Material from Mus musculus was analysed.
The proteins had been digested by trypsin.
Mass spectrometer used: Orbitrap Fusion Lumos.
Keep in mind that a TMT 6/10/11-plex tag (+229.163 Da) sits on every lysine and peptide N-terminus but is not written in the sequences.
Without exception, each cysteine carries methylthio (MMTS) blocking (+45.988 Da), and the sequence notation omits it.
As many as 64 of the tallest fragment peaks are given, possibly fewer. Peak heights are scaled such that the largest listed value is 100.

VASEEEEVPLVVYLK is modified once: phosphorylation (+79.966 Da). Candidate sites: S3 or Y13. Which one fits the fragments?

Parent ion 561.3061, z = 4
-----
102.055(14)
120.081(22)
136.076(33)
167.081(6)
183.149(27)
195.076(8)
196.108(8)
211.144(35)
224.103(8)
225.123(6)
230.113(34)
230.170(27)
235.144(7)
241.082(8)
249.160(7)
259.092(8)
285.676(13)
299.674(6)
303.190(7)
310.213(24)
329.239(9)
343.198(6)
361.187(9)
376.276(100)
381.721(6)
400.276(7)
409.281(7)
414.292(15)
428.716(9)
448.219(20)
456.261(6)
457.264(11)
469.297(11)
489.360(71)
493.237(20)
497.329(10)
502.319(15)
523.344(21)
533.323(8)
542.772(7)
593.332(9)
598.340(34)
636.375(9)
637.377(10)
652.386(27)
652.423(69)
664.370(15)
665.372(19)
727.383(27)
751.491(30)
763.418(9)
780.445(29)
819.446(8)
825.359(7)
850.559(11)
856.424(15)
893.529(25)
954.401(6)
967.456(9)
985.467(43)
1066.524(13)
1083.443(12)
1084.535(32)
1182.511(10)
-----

Result: site S3, VAS[Phospho]EEEEVPLVVYLK. Judged by y3+ at 652.423, y4+ at 751.491 and b7+ at 1083.443, the fit is to S3 and not to Y13.

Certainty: confident, 99%
Annotated peaks: y1+ 376.28, y2+ 489.36, y3+ 652.42, y4+ 751.49, y5+ 850.56, b1+ 329.24, b2+ 400.28, b5+ 825.36, b6+ 954.40, b7+ 1083.44, b8+ 1182.51, b3-H3PO4+ 469.30, b4-H3PO4+ 598.34, b5-H3PO4+ 727.38, b6-H3PO4+ 856.42, b7-H3PO4+ 985.47, b8-H3PO4+ 1084.54, internal-PL-CO 183.15, internal-PL 211.14, internal-EE-H2O 241.08, internal-EE 259.09, internal-VPL 310.21, internal-VPLV 409.28, imm. E 102.06, imm. Y 136.08, whole tag 230.17